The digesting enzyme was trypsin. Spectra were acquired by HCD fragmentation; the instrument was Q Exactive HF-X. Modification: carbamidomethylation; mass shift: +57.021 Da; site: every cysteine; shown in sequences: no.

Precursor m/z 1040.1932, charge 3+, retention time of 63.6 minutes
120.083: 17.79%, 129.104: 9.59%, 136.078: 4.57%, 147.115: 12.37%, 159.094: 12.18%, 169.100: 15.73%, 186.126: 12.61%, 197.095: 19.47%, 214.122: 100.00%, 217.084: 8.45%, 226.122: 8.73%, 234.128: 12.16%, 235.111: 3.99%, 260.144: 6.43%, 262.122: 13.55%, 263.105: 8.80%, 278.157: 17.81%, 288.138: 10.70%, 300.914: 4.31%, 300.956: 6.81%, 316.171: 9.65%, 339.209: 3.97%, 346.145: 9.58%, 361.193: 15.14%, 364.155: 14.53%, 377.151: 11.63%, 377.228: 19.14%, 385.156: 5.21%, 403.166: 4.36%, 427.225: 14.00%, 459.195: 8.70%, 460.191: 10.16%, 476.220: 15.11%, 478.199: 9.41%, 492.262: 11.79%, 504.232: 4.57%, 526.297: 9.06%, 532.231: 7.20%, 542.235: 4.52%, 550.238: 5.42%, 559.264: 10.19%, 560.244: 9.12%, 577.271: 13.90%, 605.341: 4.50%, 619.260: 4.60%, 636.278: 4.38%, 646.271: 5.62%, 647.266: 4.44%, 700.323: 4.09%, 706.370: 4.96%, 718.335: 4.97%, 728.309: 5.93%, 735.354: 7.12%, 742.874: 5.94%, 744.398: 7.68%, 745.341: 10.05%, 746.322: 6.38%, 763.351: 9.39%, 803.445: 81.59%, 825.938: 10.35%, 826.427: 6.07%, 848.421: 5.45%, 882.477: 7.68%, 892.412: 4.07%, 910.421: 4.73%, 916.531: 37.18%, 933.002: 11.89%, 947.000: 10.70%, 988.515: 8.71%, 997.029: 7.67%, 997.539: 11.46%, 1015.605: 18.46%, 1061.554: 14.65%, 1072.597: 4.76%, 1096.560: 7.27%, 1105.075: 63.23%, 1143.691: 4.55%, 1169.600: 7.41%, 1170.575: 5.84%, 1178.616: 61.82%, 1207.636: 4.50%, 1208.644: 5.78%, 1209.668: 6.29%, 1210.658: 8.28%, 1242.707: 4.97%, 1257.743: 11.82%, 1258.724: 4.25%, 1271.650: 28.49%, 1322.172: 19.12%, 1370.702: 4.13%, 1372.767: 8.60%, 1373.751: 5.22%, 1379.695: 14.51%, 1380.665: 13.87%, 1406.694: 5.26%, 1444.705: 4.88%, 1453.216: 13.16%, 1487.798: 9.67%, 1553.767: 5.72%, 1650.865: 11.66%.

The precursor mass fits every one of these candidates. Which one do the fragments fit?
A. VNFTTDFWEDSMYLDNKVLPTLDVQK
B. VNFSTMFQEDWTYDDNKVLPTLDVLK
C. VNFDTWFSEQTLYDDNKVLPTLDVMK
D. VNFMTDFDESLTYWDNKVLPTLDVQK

Choose C, VNFDTWFSEQTLYDDNKVLPTLDVMK. The number of matched b and y ions is 5 for A, 5 for B, 29 for C and 5 for D.

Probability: 99%
Fragment annotation: imm. F = 120.083; y1-H2O = 129.104; imm. Y = 136.078; y1 = 147.115; imm. W = 159.094; a2 = 186.126; b2-NH3 = 197.095; b2 = 214.122; internal-DT = 217.084; internal-NF-CO = 234.128; internal-FS = 235.111; y2-H2O = 260.144; internal-NF = 262.122; internal-FD = 263.105; y2 = 278.157; internal-TW = 288.138; internal-FDT-H2O = 346.145; b3 = 361.193; internal-FDT = 364.155; internal-NFD = 377.151; y3 = 377.228; internal-DTW-H2O = 385.156; internal-DTW = 403.166; internal-PTLD = 427.225; b4-NH3 = 459.195; b4 = 476.220; internal-NFDT = 478.199; y4 = 492.262; internal-PTLDV = 526.297; internal-FDTW = 550.238; b5-H2O = 559.264; b5-NH3 = 560.244; b5 = 577.271; y5 = 605.341; a6 = 735.354; y13++ = 744.398; b6-H2O = 745.341; b6-NH3 = 746.322; b6 = 763.351; y7 = 803.445; y14++ = 825.938; y15++ = 882.477; b7-H2O = 892.412; b7 = 910.421; y8 = 916.531; y16++ = 933.002; y17-NH3++ = 988.515; y17++ = 997.029; y17++ isotope = 997.539; y9 = 1015.605; y18++ = 1061.554; y19-NH3++ = 1096.560; y19++ = 1105.075; y10 = 1143.691; y20-H2O++ = 1169.600; y20++ = 1178.616; y11 = 1257.743; y21++ = 1271.650; y22++ = 1322.172; y12 = 1372.767; y23++ = 1379.695; y24-NH3++ = 1444.705; y24++ = 1453.216; y13 = 1487.798; y14 = 1650.865